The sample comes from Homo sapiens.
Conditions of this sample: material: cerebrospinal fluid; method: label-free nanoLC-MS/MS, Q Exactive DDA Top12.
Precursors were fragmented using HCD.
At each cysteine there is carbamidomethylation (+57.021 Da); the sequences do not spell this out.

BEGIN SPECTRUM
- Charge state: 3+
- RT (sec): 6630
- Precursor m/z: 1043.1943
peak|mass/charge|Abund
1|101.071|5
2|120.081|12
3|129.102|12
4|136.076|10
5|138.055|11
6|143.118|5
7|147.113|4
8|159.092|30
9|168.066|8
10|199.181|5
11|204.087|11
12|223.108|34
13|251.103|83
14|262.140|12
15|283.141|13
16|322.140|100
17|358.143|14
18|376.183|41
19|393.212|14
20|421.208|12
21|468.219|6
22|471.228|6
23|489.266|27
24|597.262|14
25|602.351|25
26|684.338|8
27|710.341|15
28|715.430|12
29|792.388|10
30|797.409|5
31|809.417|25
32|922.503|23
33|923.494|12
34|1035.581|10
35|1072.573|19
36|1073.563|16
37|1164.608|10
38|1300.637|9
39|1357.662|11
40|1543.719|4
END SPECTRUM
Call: SYAVPGQANELVLIEWGNNPMEILINDK
ID confidence: 90%
Calculated monoisotopic mass: 3126.5696 Da
Precursor error: -2.7 ppm
Explained intensity: 70%
Cleavages seen: 10 of 27
Taxon: Homo sapiens
Order not fixed by the main ion series: S1-Y2, P5-N19, P20-E22
Peak assignments:
147.113 → y1
262.140 → y2
376.183 → y3
489.266 → y4
602.351 → y5
715.430 → y6
1072.573 → y9
251.103 → b2
322.140 → b3
421.208 → b4
129.102 → y1-H2O
223.108 → a2
393.212 → a4
283.141 → PGQ internal
358.143 → PME internal
468.219 → PGQAN internal
471.228 → PMEI internal
597.262 → PGQANE internal
101.071 → immonium Q
136.076 → immonium Y
159.092 → immonium W